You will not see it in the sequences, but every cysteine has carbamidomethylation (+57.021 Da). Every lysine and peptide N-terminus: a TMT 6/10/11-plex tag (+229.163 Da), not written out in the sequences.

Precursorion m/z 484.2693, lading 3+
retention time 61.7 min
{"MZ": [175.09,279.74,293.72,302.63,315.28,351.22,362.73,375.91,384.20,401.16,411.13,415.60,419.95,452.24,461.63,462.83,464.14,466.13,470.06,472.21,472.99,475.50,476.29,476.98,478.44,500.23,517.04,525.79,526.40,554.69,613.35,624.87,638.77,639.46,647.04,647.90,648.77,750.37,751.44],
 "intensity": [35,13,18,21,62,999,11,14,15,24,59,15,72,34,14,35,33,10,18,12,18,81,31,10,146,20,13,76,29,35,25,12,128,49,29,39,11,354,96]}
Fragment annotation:
175.09 → y1
401.16 → y3
500.23 → y4
613.35 → y5
750.37 → y6
525.79 → b7(2+)
638.77 → b9(2+)
351.22 → b4(2+) or b7(3+)
478.44 → parent-H2O(3+)
751.44 → y6 iso1
Sequences that fit:
1. AREDHLVPER, probability 0.99
PTMs: only the fixed ones
Monoisotopic mass: 1449.7891 Da
Share of listed intensity explained: 70%
Backbone bonds with an ion: 5 of 9
From protein: Inter-alpha-trypsin inhibitor heavy chain H3 (Itih3, Q63416)
Residues: 376-385
Neutral mass: 1449.786 Da
Stretches of unproven order: A1-D4, P8-E9

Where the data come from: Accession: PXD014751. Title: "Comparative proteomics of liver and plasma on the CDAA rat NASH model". Sampled organism(s): Rattus norvegicus. The sample: strain: Han Wistar (RjHan:WI); time: 12 weeks on diet; diet: CDAA and CSAA animals mixed in one TMT plex. Proteolysis: trypsin. Mass spectrometer: Orbitrap Fusion Lumos. Fragmentation method: CID. Expect fragment mass errors of up to 0.5 m/z.